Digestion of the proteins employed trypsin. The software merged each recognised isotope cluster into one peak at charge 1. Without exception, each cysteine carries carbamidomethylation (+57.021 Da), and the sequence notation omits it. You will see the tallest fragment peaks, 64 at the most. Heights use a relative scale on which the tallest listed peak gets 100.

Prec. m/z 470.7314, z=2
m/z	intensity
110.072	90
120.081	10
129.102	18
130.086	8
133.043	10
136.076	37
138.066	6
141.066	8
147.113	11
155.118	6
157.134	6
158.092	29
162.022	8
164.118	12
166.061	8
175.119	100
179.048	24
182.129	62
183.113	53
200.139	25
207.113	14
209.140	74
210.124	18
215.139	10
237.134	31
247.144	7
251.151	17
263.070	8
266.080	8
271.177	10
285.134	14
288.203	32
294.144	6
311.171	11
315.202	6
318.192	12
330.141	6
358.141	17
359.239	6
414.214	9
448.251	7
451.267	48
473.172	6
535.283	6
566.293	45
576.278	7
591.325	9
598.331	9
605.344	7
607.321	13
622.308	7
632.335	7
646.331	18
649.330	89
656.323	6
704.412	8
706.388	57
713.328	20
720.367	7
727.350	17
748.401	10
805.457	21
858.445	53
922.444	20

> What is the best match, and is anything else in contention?
QVM[Oxidation]DYIR - firm, 99%

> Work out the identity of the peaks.
immonium Y 136.08; y1-NH3 158.09; y1 175.12; a2 200.14; b2-H2O 210.12; y2-NH3 271.18; y2 288.20; b3-CH4SO 311.17; b3-NH3 358.14; y3 451.27; b4-NH3 473.17; y4 566.29; y5-CH4SO 649.33; y5 713.33; y6-CH4SO 748.40

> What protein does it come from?
DNA repair and recombination protein RAD54-like (SFRICE_007831, A0A2H1VXF0, Spodoptera frugiperda), residues 232 to 238; number of other genes with the same peptide: 1.